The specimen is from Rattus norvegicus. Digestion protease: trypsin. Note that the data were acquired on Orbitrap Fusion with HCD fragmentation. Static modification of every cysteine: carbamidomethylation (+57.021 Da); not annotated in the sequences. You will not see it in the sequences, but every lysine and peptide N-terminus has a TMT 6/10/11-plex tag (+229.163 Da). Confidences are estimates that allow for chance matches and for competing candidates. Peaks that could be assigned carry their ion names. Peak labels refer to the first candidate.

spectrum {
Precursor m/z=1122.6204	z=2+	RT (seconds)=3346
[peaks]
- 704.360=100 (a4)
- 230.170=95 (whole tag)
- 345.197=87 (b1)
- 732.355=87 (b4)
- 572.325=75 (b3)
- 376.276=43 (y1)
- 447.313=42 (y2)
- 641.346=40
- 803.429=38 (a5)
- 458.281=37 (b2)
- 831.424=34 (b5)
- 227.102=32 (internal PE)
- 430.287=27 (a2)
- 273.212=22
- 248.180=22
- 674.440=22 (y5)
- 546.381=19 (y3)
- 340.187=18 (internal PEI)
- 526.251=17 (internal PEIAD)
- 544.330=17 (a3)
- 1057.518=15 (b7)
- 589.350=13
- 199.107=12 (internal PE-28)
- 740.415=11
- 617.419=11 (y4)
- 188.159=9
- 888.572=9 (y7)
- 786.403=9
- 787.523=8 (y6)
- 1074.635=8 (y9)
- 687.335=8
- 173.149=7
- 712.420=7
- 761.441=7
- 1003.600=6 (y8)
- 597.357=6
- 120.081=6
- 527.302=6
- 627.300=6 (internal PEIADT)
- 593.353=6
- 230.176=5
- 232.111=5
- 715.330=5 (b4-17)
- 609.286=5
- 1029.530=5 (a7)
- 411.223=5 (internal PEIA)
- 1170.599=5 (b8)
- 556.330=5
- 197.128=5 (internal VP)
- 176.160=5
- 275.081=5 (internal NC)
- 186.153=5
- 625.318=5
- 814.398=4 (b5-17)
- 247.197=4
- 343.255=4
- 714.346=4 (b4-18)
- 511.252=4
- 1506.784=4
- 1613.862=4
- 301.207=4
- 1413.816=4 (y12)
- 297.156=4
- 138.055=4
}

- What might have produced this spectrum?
  DLNCVPEIADTLGAVAK - secure